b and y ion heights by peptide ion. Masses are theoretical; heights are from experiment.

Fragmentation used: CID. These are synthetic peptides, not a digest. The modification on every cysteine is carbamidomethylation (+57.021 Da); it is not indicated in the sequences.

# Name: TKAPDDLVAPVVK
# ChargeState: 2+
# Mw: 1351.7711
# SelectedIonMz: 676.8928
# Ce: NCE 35
mz|norm. int.|label
1052.599|100.0|y10
1123.636|61.2|y11
562.322|21.6|y11²⁺
840.446|17.4|b8
840.519|17.4|y8
301.187|17.4|b3
513.267|17.3|b5
513.340|17.3|y5
230.150|16.9|b2
442.302|13.9|y4
725.492|13.5|y7
911.483|10.8|b9
628.294|8.8|b6
612.408|8.4|y6
526.803|6.5|y10²⁺
1206.673|5.1|b12
626.369|3.9|y12²⁺
1107.604|3.9|b11
955.546|3.0|y9
741.378|2.4|b7
246.181|1.8|y2
603.840|1.3|b12²⁺
554.306|0.9|b11²⁺
398.240|0.6|b4
1008.536|0.5|b10
504.772|0.4|b10²⁺
363.250|0.3|y7²⁺
345.250|0.3|y3
314.650|0.2|b6²⁺
456.245|0.2|b9²⁺
371.193|0.1|b7²⁺
1251.731|0.1|y12
478.277|0.1|y9²⁺
//

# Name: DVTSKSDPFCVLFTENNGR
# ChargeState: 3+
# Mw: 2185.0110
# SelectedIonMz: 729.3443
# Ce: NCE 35
mz|norm. int.|label
675.324|100.0|b12²⁺
837.385|70.5|y7
690.317|54.9|y6
748.858|52.2|b13²⁺
799.382|43.2|b14²⁺
589.269|38.4|y5
618.782|36.5|b11²⁺
460.226|26.1|y4
863.903|23.4|b15²⁺
950.469|19.6|y8
977.457|19.1|b9
977.946|19.1|b17²⁺
569.248|18.8|b10²⁺
986.465|16.9|y17²⁺
1236.557|16.6|b11
920.925|14.4|b16²⁺
531.277|10.8|b5
1349.641|9.2|b12
830.389|7.8|b8
605.288|6.6|y10²⁺
1137.488|6.0|b10
1049.537|5.5|y9
419.196|5.3|y7²⁺
346.183|5.1|y3
475.738|4.8|y8²⁺
935.941|4.0|y16²⁺
232.140|2.9|y2
525.272|2.8|y9²⁺
489.232|2.5|b9²⁺
367.172|2.5|b7²⁺
733.336|2.4|b7
892.425|2.2|y15²⁺
403.182|2.1|b4
316.150|1.8|b3
1035.999|1.3|y18²⁺
828.378|1.3|y14²⁺
1209.568|1.2|y10
215.103|1.2|b2
1496.709|0.9|b13
784.862|0.7|y13²⁺
295.138|0.6|y5²⁺
266.142|0.3|b5²⁺
1568.716|0.1|y13
230.617|0.1|y4²⁺
//

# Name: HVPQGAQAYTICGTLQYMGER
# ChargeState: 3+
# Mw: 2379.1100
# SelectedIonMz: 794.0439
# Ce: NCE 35
mz|norm. int.|label
1010.474|100.0|b18²⁺
655.287|65.1|y5
863.422|62.0|b16²⁺
663.817|47.6|b12²⁺
664.310|47.6|y11²⁺
783.345|46.8|y6
944.954|41.0|b17²⁺
361.183|34.1|y3
1054.499|28.0|y9
492.223|25.3|y4
742.851|21.9|b14²⁺
1214.529|21.3|y10
1103.506|21.2|b20²⁺
583.801|17.7|b11²⁺
896.429|16.5|y7
607.768|15.7|y10²⁺
527.259|14.5|b10²⁺
527.753|14.5|y9²⁺
952.464|12.0|b9
1166.595|12.0|b11
692.327|10.9|b13²⁺
1038.985|10.6|b19²⁺
997.477|8.6|y8
1072.499|7.2|y19²⁺
1053.511|7.0|b10
718.363|6.2|b7
714.834|6.2|y12²⁺
1327.613|5.6|y11
237.135|5.0|b2
519.267|5.0|b5
476.735|4.9|b9²⁺
1326.626|4.2|b12
590.305|3.1|b6
799.393|2.7|b15²⁺
304.162|2.0|y2
931.432|1.9|y16²⁺
462.246|1.3|b4
395.204|1.2|b8²⁺
1484.695|1.1|b14
448.718|1.1|y7²⁺
959.943|1.0|y17²⁺
260.137|1.0|b5²⁺
1383.647|0.9|b13
499.242|0.8|y8²⁺
334.187|0.6|b3
392.176|0.6|y6²⁺
1428.661|0.3|y12
1597.779|0.3|b15
328.147|0.3|y5²⁺
789.400|0.2|b8
//

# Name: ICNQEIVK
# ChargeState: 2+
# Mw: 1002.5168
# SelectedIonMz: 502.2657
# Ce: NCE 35
mz|norm. int.|label
730.409|100.0|y6
445.724|43.1|y7²⁺
274.122|28.3|b2
890.440|23.3|y7
246.181|10.9|y2
857.419|8.8|b7
616.366|7.4|y5
758.350|5.7|b6
359.265|5.1|y3
645.266|4.6|b5
488.308|4.6|y4
388.165|2.6|b3
147.113|2.5|y1
516.224|1.8|b4
308.687|0.1|y5²⁺
//

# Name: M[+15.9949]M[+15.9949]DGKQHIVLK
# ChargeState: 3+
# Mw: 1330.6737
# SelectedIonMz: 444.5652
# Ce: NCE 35
mz|norm. int.|label
433.285|100.0|y7²⁺
593.291|31.8|b10²⁺
519.309|19.6|y9²⁺
536.749|11.5|b9²⁺
461.795|11.0|y8²⁺
430.673|6.8|b7²⁺
487.215|6.1|b8²⁺
359.265|5.6|y3
472.349|5.3|y4
410.105|4.2|b3
609.408|4.0|y5
305.208|3.2|y5²⁺
369.237|2.9|y6²⁺
295.078|2.9|b2
147.113|2.5|y1
595.221|2.2|b5
260.197|2.2|y2
737.467|1.1|y6
467.126|0.9|b4
362.144|0.8|b6²⁺
180.136|0.6|y3²⁺
236.678|0.5|y4²⁺
723.280|0.5|b6
860.339|0.4|b7
298.114|0.3|b5²⁺
973.423|0.2|b8
865.562|0.1|y7
1072.491|0.1|b9
//